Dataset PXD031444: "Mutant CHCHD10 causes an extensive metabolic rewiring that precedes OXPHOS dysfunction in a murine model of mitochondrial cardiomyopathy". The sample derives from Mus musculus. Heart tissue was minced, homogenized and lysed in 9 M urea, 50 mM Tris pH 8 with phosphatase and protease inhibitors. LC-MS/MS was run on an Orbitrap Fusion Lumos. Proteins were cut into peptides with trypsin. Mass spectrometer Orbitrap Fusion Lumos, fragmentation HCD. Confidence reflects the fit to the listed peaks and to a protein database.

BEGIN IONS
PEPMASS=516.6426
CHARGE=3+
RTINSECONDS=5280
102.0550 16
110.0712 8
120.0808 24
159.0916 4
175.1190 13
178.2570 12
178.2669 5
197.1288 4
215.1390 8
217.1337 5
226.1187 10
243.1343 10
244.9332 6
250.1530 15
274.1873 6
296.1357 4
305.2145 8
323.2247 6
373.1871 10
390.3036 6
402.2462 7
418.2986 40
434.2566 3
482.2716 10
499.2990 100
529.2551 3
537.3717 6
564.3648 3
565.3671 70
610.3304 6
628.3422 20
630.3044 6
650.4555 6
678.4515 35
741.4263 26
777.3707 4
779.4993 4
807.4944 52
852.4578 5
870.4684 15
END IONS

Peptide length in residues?
Number of residues: 10.

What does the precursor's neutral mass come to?
Neutral mass: 1546.906 Da; formula: (m/z − 1.00728) × 3.

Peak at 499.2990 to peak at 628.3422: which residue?
The gap comes to 129.0432. The residue that fits is glutamate (E), residue mass 129.0426.

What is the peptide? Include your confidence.
(tmtpro)-LFLELEPQVR (99%)

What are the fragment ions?
102.0550	immonium E
120.0808	immonium F
175.1190	y1
215.1390	internal LE-CO
226.1187	internal PQ
243.1343	internal LE
250.1530	y4^2+
274.1873	y2
305.2145	whole tag
390.3036	a1
402.2462	y3
418.2986	b1
482.2716	y4-NH3
499.2990	y4
537.3717	a2
565.3671	b2
610.3304	y5-H2O
628.3422	y5
650.4555	a3
678.4515	b3
741.4263	y6
779.4993	a4
807.4944	b4
852.4578	y7-H2O
870.4684	y7

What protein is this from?
COP9 signalosome complex subunit 1 (Gps1, Q99LD4), residues 298 to 307.

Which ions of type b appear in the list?
b1, b2, b3 and b4.